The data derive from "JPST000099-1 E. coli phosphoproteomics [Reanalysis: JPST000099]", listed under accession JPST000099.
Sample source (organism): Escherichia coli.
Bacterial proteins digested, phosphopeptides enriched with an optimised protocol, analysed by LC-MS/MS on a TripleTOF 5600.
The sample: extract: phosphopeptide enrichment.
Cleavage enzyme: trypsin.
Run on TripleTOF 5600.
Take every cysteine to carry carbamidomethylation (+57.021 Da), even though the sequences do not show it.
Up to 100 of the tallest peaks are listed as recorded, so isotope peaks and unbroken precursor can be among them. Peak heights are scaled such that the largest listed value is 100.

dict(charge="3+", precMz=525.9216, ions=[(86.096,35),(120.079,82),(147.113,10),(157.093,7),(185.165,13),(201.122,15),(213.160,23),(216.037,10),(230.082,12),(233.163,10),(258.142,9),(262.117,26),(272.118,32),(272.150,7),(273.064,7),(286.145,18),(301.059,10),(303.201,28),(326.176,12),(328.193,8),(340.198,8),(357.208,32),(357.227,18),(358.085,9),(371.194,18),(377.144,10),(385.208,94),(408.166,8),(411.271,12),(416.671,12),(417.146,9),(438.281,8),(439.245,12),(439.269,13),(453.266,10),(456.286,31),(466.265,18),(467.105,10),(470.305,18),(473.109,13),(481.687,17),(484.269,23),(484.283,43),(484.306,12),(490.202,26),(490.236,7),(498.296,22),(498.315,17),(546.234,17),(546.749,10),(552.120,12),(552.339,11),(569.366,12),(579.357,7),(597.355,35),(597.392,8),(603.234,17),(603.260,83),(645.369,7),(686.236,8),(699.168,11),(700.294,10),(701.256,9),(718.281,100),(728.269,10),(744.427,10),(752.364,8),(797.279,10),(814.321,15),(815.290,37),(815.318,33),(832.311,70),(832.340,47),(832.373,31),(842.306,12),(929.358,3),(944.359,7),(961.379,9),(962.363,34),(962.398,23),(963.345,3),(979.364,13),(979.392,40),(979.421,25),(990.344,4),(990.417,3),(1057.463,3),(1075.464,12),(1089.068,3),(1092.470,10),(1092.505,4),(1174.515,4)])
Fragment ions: 718.281 y6 | 385.208 b4 | 603.260 y5 | 120.079 immonium F | 832.311 y7 | 484.283 b5 | 979.392 y8 | 815.290 y7-NH3 | 86.096 immonium L/I | 597.355 b6 | 962.363 y8-NH3 | 303.201 y3 | 262.117 int. FN | 490.202 y8++ | 213.160 int. IV | 466.265 b5-H2O | 481.687 y8-NH3++ | 546.234 y4 | 814.321 y7-H2O | 185.165 int. IV-CO | 473.109 int. DGY(+79.97)G | 1075.464 y9-NH3 | 569.366 a6 | 416.671 y7++ | 744.427 b7 | 1092.470 y9 | 546.749 y9++ | 377.144 int. FND | 147.113 y1 | 301.059 int. GY(+79.97) | 701.256 y6-NH3 | 961.379 y8-H2O | 273.064 int. GY(+79.97)-CO | 579.357 b6-H2O | 1174.515 y10-NH3
Best hit: VGDIVIFNDGY(+79.97)GVK, probability 99%
Molecular formula: C69H107N16O24P
Monoisotopic mass: 1574.7382 Da
Bond coverage: 9 of 13
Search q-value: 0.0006
Source protein: Co-chaperonin GroES (groES, P0A6G1)
Protein positions: 61-74